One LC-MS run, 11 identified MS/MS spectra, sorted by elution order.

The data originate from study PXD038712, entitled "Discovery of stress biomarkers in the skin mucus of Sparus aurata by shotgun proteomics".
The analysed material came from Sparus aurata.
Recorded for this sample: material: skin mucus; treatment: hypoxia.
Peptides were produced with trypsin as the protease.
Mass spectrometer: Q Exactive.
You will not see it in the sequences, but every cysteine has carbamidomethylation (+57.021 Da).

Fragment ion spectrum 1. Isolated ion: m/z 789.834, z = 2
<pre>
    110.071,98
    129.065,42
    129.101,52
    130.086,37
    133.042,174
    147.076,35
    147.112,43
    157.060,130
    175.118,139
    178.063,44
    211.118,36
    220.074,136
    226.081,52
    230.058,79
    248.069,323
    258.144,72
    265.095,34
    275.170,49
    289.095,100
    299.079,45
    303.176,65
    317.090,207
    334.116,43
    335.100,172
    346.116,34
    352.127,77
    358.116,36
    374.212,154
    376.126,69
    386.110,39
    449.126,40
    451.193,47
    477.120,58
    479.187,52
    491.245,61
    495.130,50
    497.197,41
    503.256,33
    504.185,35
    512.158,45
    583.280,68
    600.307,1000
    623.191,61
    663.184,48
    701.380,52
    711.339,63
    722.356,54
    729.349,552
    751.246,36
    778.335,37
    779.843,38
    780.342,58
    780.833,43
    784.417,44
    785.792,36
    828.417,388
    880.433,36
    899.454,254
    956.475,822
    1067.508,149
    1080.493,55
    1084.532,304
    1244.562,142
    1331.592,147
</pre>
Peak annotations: y1 (175.118), y2 (303.176), y3 (374.212), y4 (503.256), y5 (600.307), y6 (729.349), y7 (828.417), y8 (899.454), y9 (956.475), y10 (1084.532), y11 (1244.562), y12 (1331.592), b2 (248.069), b3 (335.100), b4 (495.130), b5 (623.191), b7 (751.246), y5-17 (583.280), y6-18 (711.339), y10-17 (1067.508), b2-18 (230.058), b3-18 (317.090), b4-18 (477.120), b6-17 (663.184), a1 (133.042), a2 (220.074), precursor-18(2+) (780.833), internal GA (129.065), internal CQ (289.095), internal CQG (346.116), internal SCQ-18 (358.116), internal SCQ (376.126)
Putative IDs:
1) CSSCQGAVEPEAQR, probability 99%
Calculated monoisotopic mass: 1577.6562 Da

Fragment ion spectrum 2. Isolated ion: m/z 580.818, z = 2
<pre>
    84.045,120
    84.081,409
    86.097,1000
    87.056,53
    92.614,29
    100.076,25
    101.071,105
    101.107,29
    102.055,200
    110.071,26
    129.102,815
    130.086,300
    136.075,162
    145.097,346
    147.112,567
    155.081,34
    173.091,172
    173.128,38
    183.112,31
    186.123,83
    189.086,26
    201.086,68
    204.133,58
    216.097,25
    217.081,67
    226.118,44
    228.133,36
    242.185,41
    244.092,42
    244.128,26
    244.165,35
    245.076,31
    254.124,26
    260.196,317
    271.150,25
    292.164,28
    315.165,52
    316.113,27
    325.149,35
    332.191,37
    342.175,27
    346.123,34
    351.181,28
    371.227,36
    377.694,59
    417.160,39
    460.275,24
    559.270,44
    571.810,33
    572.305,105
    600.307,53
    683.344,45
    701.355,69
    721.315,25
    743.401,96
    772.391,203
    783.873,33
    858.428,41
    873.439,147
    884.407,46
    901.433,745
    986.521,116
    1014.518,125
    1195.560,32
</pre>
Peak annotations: y1 (147.112), y2 (260.196), y4 (460.275), b2 (271.150), b5 (600.307), b6 (701.355), b6(2+) (351.181), b7 (772.391), b8 (901.433), b9 (1014.518), y1-18 (129.102), y1-17 (130.086), y2-18 (242.185), y3-18 (371.227), b2-17 (254.124), b6-18 (683.344), b6-18(2+) (342.175), b7-18(2+) (377.694), b8-17 (884.407), a1 (87.056), a8 (873.439), a9 (986.521), precursor-18(2+) (571.810), precursor-17(2+) (572.305), internal TA-28 (145.097), internal TA-18 (155.081), internal TA (173.091), internal ES-28 (189.086), internal AE (201.086), internal ES (217.081), immonium E-18 (84.045), immonium K-17 (84.081), immonium L/I (86.097), immonium K (101.107), immonium E (102.055)
Putative IDs:
1) NRESLTAEIK, probability 99%
Calculated monoisotopic mass: 1159.6197 Da

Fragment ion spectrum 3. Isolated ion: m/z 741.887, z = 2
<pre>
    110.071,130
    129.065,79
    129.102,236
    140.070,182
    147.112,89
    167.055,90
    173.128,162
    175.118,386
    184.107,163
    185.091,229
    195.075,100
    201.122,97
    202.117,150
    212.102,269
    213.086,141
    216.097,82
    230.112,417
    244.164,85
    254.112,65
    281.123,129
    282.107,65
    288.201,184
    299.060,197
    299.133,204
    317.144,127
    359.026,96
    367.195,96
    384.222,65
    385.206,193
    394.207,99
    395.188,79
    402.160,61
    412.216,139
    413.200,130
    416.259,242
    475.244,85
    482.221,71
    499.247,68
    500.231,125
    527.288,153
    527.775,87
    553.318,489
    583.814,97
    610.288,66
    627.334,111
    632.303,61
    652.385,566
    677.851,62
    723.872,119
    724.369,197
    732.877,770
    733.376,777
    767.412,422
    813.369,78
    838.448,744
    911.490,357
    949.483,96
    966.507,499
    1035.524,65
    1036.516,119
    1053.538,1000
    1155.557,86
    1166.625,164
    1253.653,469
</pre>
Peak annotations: y1 (175.118), y2 (288.201), y3 (416.259), y4 (553.318), y5 (652.385), y6 (767.412), y7 (838.448), y8 (966.507), y9 (1053.538), y10 (1166.625), y10(2+) (583.814), y11 (1253.653), y11(2+) (627.334), y12(2+) (677.851), b2 (230.112), b3 (317.144), y8-17 (949.483), y8-17(2+) (475.244), y9-18 (1035.524), y9-17 (1036.516), b2-18 (212.102), b2-17 (213.086), b3-18 (299.133), b4-18 (412.216), b4-17 (413.200), b5-18 (499.247), b5-17 (500.231), b8-18 (813.369), a2 (202.117), precursor-18(2+) (732.877), precursor-17(2+) (733.376), internal SL-28 (173.128), internal SL (201.122), internal SQ (216.097), internal SQAD (402.160), immonium H (110.071)
Putative IDs:
1) QTSLSQADVHQIR, probability 99%
Calculated monoisotopic mass: 1481.7587 Da

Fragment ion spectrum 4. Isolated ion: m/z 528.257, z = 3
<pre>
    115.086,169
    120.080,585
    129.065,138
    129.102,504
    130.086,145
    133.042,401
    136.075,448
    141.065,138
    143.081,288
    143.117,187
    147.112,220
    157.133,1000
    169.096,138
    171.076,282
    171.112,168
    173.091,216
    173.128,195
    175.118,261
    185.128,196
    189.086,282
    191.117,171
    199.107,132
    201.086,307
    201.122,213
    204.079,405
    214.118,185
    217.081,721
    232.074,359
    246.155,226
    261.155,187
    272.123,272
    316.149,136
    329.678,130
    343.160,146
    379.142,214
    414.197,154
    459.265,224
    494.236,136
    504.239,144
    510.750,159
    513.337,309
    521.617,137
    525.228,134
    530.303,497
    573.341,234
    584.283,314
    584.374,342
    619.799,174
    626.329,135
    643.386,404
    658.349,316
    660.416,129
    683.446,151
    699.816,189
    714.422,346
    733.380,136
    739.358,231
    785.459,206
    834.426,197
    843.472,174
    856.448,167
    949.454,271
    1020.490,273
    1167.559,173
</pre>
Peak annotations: y1 (175.118), y2 (246.155), y4 (504.239), y6 (733.380), y7 (834.426), y8 (949.454), y9 (1020.490), y9(2+) (510.750), y10 (1167.559), y10(2+) (584.283), y11(2+) (619.799), y12(2+) (699.816), b2 (185.128), a2 (157.133), internal CAF (379.142), immonium F (120.080), immonium C(cam) (133.042)
Putative IDs:
1) AICAFADTTKEEAR, probability 99%
Calculated monoisotopic mass: 1581.7457 Da

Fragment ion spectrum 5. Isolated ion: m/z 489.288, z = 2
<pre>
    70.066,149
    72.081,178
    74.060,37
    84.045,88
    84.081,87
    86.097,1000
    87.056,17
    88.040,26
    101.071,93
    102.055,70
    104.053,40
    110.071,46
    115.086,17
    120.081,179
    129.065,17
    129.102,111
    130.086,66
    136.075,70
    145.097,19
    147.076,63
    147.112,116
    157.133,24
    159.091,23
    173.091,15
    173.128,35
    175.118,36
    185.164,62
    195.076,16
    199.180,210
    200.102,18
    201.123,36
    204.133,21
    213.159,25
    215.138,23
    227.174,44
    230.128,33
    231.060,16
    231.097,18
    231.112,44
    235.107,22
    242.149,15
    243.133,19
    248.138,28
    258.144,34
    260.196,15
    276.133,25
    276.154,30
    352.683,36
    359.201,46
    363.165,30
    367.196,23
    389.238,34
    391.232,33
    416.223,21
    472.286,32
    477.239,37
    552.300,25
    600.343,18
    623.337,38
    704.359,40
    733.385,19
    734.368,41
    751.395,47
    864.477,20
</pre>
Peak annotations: y1 (147.112), y2 (276.154), y3 (389.238), y4 (552.300), y5 (623.337), y6 (751.395), y7 (864.477), b2 (227.174), y1-18 (129.102), y1-17 (130.086), y2-18 (258.144), y6-18 (733.385), y6-17 (734.368), y6-18(2+) (367.196), a2 (199.180), internal QA (200.102), internal LE-28 (215.138), internal AY (235.107), internal LQ (242.149), internal LE (243.133), internal QAY (363.165), immonium E-18 (84.045), immonium K-17 (84.081), immonium L/I (86.097), immonium Q (101.071), immonium E (102.055), immonium Y (136.075)
Putative IDs:
1) LLQAYLEK, probability 99%
Calculated monoisotopic mass: 976.5593 Da

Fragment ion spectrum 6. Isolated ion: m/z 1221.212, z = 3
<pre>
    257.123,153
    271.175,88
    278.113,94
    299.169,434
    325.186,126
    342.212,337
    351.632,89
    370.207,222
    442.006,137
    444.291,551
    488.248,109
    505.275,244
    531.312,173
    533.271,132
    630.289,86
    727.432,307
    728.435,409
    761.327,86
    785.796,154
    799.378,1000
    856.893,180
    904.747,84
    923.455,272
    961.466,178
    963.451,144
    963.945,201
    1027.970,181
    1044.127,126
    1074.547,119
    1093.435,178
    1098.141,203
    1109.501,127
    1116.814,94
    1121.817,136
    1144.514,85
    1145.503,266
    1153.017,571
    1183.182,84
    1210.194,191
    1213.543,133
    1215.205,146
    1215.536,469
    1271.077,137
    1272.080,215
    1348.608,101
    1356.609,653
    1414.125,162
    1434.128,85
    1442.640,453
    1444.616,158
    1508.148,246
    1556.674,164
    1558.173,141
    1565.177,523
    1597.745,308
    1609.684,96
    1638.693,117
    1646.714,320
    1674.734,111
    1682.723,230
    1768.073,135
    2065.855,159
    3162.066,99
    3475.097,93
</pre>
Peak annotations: y4 (444.291), y8 (923.455), y15 (1597.745), y15(2+) (799.378), y16(2+) (856.893), y18(2+) (963.451), y19(2+) (1027.970), y20(2+) (1109.501), y21(2+) (1153.017), y23(2+) (1271.077), y25(2+) (1356.609), y26(2+) (1414.125), y27(2+) (1442.640), y28(2+) (1508.148), y29(2+) (1565.177), y30(2+) (1646.714), y32(3+) (1145.503), b4 (299.169), b5 (370.207), b6 (533.271), b15 (1444.616), b31(2+) (1609.684), y21-17(2+) (1144.514), y27-17(2+) (1434.128), y29-17(2+) (1556.674), b7-17 (630.289), b8-17 (761.327), a4 (271.175), a5 (342.212), a6 (505.275), precursor-18(3+) (1215.205), precursor-17(3+) (1215.536), internal YN (278.113), y18(2+)+i (963.945)
Putative IDs:
1) GGIAAYNMGDGNVHSYENVDGSTTGRDYSNDVVAR, probability 90%
Calculated monoisotopic mass: 3660.6135 Da

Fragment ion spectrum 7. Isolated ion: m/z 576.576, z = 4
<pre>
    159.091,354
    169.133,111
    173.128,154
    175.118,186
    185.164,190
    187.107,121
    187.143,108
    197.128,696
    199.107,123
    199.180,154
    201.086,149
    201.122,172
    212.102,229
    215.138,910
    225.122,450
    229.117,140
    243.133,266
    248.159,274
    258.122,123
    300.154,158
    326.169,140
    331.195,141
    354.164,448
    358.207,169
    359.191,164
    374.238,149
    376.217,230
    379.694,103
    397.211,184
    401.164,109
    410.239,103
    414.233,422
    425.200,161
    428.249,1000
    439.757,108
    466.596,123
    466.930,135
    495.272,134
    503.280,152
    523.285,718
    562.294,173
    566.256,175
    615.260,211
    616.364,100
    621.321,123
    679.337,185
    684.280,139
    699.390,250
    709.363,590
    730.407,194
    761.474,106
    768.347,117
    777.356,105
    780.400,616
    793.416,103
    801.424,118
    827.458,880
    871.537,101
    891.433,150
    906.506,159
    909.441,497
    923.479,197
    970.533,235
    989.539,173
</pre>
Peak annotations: y3 (331.195), y4 (428.249), y9 (989.539), y9(2+) (495.272), y13(2+) (699.390), y13(3+) (466.596), b7 (793.416), b7(2+) (397.211), b8 (906.506), y4-18 (410.239), y13(3+)+i (466.930)
Putative IDs:
1) VKLEGHELPPTLPDHLVPPSK, probability 90%
Calculated monoisotopic mass: 2302.2685 Da

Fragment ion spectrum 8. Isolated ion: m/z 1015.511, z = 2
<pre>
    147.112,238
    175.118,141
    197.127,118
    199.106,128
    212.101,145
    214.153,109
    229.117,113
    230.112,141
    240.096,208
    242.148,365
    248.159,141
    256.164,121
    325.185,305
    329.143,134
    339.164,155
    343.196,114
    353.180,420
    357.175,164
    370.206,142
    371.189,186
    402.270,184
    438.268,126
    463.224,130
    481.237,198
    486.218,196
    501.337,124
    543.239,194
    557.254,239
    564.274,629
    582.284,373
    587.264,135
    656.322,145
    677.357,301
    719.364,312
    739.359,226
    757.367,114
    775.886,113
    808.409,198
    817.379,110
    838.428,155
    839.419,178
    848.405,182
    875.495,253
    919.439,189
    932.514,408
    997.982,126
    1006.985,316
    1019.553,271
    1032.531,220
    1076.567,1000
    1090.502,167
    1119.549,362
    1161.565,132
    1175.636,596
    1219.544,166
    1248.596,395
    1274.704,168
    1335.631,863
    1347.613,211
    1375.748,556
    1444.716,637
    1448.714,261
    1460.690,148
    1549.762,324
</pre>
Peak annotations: y1 (147.112), y2 (248.159), y6 (719.364), y7 (848.405), y8 (919.439), y9 (1032.531), y10 (1161.565), y11 (1248.596), y12 (1335.631), y13 (1448.714), y14 (1549.762), y15(2+) (839.419), b2 (240.096), b3 (353.180), b4 (481.237), b5 (582.284), b4-18 (463.224), b5-18 (564.274), b6-18 (677.357), a2 (212.101), a3 (325.185), precursor-17(2+) (1006.985), internal QL-28 (214.153), internal QT (230.112), internal QL (242.148), internal LQT (343.196), internal QLQ (370.206)
Putative IDs:
1) [Gln->pyro-Glu]-QQLQTLSSELAEARDETK, probability 99%
Calculated monoisotopic mass: 2028.9964 Da

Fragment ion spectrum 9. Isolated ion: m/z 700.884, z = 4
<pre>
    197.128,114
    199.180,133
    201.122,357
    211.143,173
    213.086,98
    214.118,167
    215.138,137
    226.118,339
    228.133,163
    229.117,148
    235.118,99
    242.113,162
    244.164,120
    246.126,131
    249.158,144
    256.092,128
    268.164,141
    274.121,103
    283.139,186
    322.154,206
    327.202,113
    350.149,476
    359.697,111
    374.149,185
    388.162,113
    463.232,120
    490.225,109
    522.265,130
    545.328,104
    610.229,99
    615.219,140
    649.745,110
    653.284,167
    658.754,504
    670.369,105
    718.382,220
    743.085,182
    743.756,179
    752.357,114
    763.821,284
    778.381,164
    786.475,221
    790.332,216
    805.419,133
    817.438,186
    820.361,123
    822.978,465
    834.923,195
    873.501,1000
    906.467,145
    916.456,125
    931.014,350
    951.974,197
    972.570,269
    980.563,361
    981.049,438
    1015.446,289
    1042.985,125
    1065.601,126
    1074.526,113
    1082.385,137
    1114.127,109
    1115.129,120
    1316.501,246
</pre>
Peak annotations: y14(2+) (822.978), y15(2+) (873.501), y16(2+) (931.014), y19(2+) (1065.601), y20(2+) (1114.127), y20(3+) (743.085), b2 (214.118), b3 (374.149), internal SPG (242.113), internal PGI (268.164)
Putative IDs:
1) VNCISPGIVDTPLIHSESLRPLVQR, probability 90%
Calculated monoisotopic mass: 2799.5065 Da
Probably mixed in: VQCSLSDPQLVSGALIDVAK (3+), giving b2 (228.133), b3 (388.162), y5 (545.328), b7 (790.332), y10 (972.570), b9 (1015.446)

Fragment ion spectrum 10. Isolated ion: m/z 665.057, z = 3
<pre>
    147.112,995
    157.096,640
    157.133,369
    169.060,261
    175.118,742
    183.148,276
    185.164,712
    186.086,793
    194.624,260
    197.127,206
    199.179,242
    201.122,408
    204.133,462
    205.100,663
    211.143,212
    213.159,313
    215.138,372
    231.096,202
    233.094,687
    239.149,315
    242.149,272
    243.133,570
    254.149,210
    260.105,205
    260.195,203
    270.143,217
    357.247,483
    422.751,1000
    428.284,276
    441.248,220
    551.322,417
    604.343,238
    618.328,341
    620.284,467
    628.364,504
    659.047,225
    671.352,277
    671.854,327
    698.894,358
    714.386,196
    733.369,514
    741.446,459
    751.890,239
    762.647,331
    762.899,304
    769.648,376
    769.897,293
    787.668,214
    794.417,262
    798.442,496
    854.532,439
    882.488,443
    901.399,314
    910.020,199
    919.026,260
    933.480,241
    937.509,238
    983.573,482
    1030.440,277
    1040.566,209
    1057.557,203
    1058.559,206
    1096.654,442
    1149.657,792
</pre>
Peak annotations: y1 (175.118), y3(2+) (194.624), y5 (618.328), y7(2+) (422.751), y12(2+) (698.894), y14(3+) (551.322), b2 (213.159), b10 (1149.657), b16(2+) (910.020), y6-17 (714.386), y15-17(2+) (882.488), a2 (185.164), precursor-18(3+) (659.047)
Putative IDs:
1) LVEVRPLINDLLTEGRR, probability 90%
Calculated monoisotopic mass: 1992.1480 Da

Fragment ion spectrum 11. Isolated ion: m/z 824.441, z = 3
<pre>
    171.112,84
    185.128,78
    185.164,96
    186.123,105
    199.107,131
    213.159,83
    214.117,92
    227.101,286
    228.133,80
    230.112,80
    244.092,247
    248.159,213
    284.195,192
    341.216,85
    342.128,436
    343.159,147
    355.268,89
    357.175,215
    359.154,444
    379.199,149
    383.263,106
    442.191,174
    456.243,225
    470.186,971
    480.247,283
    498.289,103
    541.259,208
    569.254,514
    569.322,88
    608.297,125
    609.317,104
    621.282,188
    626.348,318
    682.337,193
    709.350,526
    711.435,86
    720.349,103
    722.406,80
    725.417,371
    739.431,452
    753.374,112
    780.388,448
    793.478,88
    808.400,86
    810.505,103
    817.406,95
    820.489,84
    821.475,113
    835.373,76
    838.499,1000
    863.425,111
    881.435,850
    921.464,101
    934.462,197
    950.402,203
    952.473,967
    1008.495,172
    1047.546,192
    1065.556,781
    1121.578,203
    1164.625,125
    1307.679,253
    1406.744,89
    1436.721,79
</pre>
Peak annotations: y2 (248.159), y3 (379.199), y4 (480.247), y6 (709.350), y7 (780.388), y8 (881.435), y9 (952.473), y10 (1065.556), y11 (1164.625), y15(2+) (817.406), b2 (171.112), b3 (284.195), b4 (383.263), b5 (498.289), b6 (626.348), b7 (739.431), b8 (838.499), b12 (1307.679), b13 (1406.744), y8-18 (863.425), y9-18 (934.462), y10-18 (1047.546), y15-18(2+) (808.400), b6-17 (609.317), b7-17 (722.406), b8-18 (820.489), b8-17 (821.475), a4 (355.268), a7 (711.435), a8 (810.505), internal LA (185.128), internal LV-28 (185.164), internal PE-28 (199.107), internal LV (213.159), internal PE (227.101), internal QV (228.133), internal TQ (230.112), internal DQ (244.092), internal QLV (341.216), internal PED (342.128), internal VDQ (343.159), internal DQL (357.175), internal LVDQ (456.243), internal PEDQ (470.186), internal PEDQV (569.254), internal PEDQVL (682.337)
Putative IDs:
1) IGLVDQLVPEDQVLATATQTMTK, probability 99%
Calculated monoisotopic mass: 2470.2989 Da